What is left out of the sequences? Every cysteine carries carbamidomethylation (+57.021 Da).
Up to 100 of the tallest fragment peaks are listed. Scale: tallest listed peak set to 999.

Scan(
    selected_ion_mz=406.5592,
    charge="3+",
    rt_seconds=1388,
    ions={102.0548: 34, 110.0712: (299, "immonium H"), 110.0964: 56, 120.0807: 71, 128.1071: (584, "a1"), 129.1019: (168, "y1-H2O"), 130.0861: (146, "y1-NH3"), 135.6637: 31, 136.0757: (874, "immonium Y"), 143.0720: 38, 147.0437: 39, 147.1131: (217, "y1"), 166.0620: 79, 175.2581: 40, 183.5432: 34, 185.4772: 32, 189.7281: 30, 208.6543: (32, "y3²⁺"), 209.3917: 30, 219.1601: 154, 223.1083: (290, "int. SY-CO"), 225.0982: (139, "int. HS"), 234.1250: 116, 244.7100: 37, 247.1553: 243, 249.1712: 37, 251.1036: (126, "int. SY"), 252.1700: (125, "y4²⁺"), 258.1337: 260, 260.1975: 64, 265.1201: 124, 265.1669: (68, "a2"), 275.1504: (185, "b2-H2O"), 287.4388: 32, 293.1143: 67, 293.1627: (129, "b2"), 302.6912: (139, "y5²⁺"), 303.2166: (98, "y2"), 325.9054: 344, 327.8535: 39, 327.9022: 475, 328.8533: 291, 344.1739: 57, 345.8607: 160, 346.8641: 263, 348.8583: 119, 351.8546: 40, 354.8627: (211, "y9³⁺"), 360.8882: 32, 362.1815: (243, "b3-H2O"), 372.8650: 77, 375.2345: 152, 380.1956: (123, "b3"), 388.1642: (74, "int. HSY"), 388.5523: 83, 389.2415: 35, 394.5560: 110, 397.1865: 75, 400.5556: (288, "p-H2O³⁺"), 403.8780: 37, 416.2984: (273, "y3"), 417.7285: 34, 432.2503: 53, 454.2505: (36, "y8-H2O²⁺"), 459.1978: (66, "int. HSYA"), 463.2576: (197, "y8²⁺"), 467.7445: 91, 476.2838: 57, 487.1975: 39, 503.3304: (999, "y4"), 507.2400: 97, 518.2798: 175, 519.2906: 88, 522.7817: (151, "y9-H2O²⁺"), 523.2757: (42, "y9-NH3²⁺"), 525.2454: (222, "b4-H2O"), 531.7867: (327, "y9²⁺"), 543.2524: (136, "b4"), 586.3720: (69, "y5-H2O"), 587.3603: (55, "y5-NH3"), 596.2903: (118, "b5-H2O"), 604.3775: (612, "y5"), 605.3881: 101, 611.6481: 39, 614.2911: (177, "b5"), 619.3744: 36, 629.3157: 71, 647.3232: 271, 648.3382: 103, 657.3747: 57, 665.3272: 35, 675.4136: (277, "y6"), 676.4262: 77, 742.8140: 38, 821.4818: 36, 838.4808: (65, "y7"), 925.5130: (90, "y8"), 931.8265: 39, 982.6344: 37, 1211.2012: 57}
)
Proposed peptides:
  (+42.01)-LHSYATSIRK (prob. 99%)
Chemical formula: C54H88N16O16
Calculated mass: 1216.6564 Da
Error: -0.5 ppm
Matched intensity: 60%
Organism: Homo sapiens

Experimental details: The sample derives from Homo sapiens. The digest was prepared with trypsin. Spectra were acquired by HCD fragmentation.